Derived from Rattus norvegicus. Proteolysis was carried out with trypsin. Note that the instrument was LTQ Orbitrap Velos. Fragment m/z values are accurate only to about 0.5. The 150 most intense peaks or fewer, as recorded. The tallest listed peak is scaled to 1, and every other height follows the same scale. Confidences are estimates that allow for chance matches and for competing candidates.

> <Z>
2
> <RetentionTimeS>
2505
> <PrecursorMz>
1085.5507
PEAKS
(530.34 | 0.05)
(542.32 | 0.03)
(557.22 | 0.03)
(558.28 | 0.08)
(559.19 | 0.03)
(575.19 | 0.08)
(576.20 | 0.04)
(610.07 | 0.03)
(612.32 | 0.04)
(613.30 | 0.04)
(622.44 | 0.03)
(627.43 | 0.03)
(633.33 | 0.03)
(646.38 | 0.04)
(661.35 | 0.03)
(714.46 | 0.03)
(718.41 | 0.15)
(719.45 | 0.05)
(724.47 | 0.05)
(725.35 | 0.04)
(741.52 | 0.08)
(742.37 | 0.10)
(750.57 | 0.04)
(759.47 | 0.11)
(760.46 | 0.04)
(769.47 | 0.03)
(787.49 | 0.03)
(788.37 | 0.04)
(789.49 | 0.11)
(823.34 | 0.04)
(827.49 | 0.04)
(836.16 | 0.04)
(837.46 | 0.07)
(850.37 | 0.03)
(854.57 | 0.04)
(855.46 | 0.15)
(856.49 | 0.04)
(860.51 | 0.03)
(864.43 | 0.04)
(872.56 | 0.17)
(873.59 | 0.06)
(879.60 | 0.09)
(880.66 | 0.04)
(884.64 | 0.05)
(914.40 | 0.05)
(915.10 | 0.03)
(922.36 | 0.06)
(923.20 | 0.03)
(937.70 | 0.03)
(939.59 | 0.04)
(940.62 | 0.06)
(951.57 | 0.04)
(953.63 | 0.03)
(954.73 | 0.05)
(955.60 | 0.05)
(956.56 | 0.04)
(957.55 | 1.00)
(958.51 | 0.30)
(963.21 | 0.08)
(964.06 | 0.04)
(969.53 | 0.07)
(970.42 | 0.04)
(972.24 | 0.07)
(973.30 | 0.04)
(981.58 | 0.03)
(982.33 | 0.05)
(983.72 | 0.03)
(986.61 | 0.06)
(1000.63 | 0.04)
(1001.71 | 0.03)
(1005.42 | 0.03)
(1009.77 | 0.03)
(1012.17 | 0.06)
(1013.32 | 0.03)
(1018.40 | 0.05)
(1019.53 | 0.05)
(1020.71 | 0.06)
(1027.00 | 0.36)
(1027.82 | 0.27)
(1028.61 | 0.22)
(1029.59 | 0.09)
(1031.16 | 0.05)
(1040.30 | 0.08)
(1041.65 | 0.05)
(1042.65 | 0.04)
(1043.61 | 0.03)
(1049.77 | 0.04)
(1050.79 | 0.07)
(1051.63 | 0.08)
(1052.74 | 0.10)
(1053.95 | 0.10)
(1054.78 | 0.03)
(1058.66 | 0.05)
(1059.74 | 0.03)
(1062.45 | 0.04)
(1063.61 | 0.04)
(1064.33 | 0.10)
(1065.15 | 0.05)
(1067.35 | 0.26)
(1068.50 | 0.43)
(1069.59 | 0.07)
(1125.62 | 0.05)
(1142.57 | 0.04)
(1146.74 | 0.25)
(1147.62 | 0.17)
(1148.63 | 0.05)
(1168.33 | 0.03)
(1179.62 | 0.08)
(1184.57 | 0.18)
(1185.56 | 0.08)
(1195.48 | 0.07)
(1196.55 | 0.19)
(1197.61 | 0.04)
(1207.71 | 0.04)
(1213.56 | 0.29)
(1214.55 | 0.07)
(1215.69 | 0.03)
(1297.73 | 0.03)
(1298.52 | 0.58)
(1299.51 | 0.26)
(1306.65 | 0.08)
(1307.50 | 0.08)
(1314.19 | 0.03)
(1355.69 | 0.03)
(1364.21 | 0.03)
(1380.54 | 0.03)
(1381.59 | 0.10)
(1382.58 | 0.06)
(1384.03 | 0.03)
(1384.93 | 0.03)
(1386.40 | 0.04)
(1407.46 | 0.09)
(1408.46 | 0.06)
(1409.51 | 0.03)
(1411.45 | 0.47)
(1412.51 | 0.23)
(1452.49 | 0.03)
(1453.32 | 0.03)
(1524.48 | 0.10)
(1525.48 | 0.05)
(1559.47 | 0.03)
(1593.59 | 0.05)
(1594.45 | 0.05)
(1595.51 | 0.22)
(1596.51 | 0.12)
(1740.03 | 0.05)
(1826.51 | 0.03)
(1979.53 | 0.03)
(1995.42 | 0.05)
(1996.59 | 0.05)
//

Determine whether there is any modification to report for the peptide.
Yes, list carbamidomethylation on C3.

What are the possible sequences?
SNC(+57.02)NVAIINVGAPAAGMNAAVR
Confidence in the match: high

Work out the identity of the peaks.
530.34 y5, 557.22 b5-H2O, 558.28 b5-NH3, 559.19 b5-NH3 iso1, 575.19 b5, 576.20 b5 iso1, 646.38 b6, 661.35 y6, 718.41 y7, 719.45 y7 iso1, 741.52 b7-H2O, 742.37 b7-NH3, 759.47 b7, 760.46 b7 iso1, 789.49 y8, 854.57 b8-H2O, 855.46 b8-NH3, 856.49 b8-NH3 iso1, 860.51 y9, 872.56 b8, 873.59 b8 iso1, 957.55 y10, 958.51 y10 iso1, 969.53 b9-NH3, 970.42 b9-NH3 iso1, 986.61 b9, 1068.50 b10-NH3, 1069.59 b10-NH3 iso1, 1125.62 b11-NH3, 1142.57 b11, 1184.57 y13, 1185.56 y13 iso1, 1196.55 b12-NH3, 1197.61 b12-NH3 iso1, 1213.56 b12, 1214.55 b12 iso1, 1298.52 y14, 1299.51 y14 iso1, 1381.59 b14, 1382.58 b14 iso1, 1411.45 y15, 1412.51 y15 iso1

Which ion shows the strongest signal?
The signal at m/z 957.55 corresponds to y10, namely the last 10 residues (PAAGMNAAVR), charge 1+.

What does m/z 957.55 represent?
At m/z 957.55: y10, corresponding to the last 10 residues (PAAGMNAAVR), charge 1+.

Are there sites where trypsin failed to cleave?
Zero missed sites.

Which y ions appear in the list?
y5, y6, y7, y8, y9, y10, y13, y14 and y15.